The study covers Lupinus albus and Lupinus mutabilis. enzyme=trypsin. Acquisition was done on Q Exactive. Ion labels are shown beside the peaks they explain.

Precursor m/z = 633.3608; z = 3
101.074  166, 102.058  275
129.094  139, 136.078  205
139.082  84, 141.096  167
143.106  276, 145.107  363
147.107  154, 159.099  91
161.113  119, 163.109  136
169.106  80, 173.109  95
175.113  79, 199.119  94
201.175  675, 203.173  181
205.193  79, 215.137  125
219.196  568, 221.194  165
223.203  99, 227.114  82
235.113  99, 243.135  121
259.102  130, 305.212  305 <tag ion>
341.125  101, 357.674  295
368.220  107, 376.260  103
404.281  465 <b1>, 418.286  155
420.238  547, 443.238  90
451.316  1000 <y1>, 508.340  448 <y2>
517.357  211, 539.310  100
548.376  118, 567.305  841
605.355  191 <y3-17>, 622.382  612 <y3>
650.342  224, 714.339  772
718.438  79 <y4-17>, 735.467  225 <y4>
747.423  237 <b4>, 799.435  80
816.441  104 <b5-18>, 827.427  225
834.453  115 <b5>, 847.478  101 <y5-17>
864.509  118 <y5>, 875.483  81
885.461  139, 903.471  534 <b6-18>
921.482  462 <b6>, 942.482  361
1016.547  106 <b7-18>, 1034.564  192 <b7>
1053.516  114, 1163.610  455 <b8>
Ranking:
  [iTRAQ8plex]-VIDDSSLEINGK[iTRAQ8plex] - 0.99
Modified residues: an iTRAQ 8-plex tag on the N-terminus and an iTRAQ 8-plex tag on K12
Elemental formula: C68[13C]14H140N20[15N]2O28
Backbone bonds with an ion: 9 of 11
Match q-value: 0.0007
Neutral mass: 1897.061 Da
Residues whose order the peaks leave open: I2-D4
Probably mixed in: [iTRAQ8plex]-DFM[Oxidation]IQGGDFDK[iTRAQ8plex] [z=3] - b2 567.305, b3 714.339, b4 827.427, y5 885.461, y6 942.482